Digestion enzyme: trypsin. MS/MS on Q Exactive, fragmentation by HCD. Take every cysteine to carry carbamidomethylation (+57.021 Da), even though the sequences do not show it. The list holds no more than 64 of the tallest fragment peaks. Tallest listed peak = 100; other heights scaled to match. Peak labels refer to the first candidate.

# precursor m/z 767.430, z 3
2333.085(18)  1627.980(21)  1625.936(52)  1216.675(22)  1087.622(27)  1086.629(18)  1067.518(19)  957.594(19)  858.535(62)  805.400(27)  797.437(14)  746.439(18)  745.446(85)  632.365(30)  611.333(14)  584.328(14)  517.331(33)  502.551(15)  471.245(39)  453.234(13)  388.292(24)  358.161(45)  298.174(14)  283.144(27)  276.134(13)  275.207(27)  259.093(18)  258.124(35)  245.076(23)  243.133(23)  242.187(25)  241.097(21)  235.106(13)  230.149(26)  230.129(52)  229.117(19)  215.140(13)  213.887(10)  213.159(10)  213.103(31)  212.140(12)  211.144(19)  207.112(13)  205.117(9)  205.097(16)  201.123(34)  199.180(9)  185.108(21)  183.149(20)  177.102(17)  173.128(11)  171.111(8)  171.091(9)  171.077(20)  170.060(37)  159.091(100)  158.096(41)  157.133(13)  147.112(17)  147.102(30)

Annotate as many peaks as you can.
  147.11 y1 +K
  275.21 y2 +K
  388.29 y3 +L
  517.33 y4 +E
  632.37 y5 +D
  745.45 y6 +L
  858.54 y7 +I
  957.59 y8 +V
  1086.63 y9 +E
  1625.94 y14
  258.12 b2 +WA
  230.13 a2
  298.17 internal-PLS
  358.16 internal-EEV
  471.25 internal-LEEV
  159.09 immonium W

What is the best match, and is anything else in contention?
WASTTKPLSLEEVILDELKK
Probability: 99%

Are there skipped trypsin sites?
The peptide has 1, after K19.

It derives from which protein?
Glutathione peroxidase (MMYC01_208534, A0A175W2T3), residues 148 to 167.